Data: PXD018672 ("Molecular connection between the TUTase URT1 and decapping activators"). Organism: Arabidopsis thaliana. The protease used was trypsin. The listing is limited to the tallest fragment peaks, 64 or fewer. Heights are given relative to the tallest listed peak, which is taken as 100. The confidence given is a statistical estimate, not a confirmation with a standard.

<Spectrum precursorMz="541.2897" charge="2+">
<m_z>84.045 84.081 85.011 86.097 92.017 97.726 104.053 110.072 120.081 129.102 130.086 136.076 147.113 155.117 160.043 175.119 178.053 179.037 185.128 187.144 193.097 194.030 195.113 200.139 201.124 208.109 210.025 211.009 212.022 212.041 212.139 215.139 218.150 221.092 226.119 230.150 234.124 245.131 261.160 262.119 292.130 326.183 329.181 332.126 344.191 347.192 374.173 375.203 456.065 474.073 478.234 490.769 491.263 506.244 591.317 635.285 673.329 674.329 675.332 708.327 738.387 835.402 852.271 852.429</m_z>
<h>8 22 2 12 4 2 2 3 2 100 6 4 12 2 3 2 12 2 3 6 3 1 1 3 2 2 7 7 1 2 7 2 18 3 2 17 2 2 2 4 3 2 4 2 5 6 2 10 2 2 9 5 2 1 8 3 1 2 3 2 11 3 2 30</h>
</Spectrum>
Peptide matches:
* TKNFLMEAK (confidence 99%)
Mods: none | Elemental formula: C48H80N12O14S | Precursor mass error: +1.0 ppm | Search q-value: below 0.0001 | Observed mass: 1080.565 Da | Residues whose order the peaks leave open: none
Matched peaks: y1+ +K = 147.113, y2+ +A = 218.150, y3+ +E = 347.192, y4+ +M = 478.234, y5+ +L = 591.317, y6+ +F = 738.387, y7+ +N = 852.429, y8++ +K = 490.769, b2+ +TK = 230.150, b3+ +N = 344.191, b4+ +F = 491.263, y1-H2O+ = 129.102, y1-NH3+ = 130.086, y2-H2O+ = 200.139, y2-NH3+ = 201.124, y3-H2O+ = 329.181, y7-NH3+ = 835.402, b2-H2O+ = 212.139, b3-H2O+ = 326.183, MEA internal = 332.126, LME internal = 374.173, NFL internal = 375.203, NFLM internal = 506.244, imm(E-H2O) = 84.045, imm(K-NH3) = 84.081, imm(L/I) = 86.097, imm(M) = 104.053, imm(F) = 120.081